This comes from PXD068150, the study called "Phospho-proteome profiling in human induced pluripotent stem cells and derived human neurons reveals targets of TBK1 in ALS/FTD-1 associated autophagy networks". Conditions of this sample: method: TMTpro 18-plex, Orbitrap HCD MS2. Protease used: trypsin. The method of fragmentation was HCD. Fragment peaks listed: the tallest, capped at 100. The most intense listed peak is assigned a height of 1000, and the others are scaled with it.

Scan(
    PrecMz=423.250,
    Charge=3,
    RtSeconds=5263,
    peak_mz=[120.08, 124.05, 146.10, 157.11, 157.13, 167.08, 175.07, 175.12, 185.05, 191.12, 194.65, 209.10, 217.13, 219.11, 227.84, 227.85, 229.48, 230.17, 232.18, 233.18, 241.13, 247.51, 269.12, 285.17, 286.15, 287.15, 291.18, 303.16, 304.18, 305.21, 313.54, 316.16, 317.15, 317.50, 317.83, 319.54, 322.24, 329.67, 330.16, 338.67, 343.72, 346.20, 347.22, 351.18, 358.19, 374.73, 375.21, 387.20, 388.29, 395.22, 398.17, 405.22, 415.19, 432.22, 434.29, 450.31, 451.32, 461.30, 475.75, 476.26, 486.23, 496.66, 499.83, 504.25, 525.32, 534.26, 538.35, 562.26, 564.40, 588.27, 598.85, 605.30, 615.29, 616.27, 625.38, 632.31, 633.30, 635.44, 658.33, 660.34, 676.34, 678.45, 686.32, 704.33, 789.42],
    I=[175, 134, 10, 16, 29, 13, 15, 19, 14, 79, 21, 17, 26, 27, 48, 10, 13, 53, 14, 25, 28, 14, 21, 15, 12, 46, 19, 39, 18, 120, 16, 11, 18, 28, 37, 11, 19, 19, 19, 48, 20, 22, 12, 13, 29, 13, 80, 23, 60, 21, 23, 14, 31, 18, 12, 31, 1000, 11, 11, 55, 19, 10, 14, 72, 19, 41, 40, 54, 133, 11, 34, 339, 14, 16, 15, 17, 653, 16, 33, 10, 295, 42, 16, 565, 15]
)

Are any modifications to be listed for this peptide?
Yes, the peptide bears a TMTpro tag on K8.

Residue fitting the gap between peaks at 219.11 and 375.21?
The gap equals 156.10 and corresponds to arginine (R), which has a residue mass of 156.10.

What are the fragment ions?
F immonium 120.08
a2 191.12
b2 219.11
int. RE 286.15
int. FR 304.18
whole tag 305.21
b5++ 317.15
a3 347.22
b3-NH3 358.19
b3 375.21
int. REE 415.19
y1-NH3 434.29
y1 451.32
a4 476.26
int. REEA 486.23
b4 504.25
y6++ 525.32
int. FREE 562.26
y2 564.40
y7++ 598.85
a5 605.30
b5-H2O 615.29
b5-NH3 616.27
b5 633.30
y3 635.44
a6 676.34
b6-H2O 686.32
b6 704.33

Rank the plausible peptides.
* AFREEAIK(tmtpro)	0.99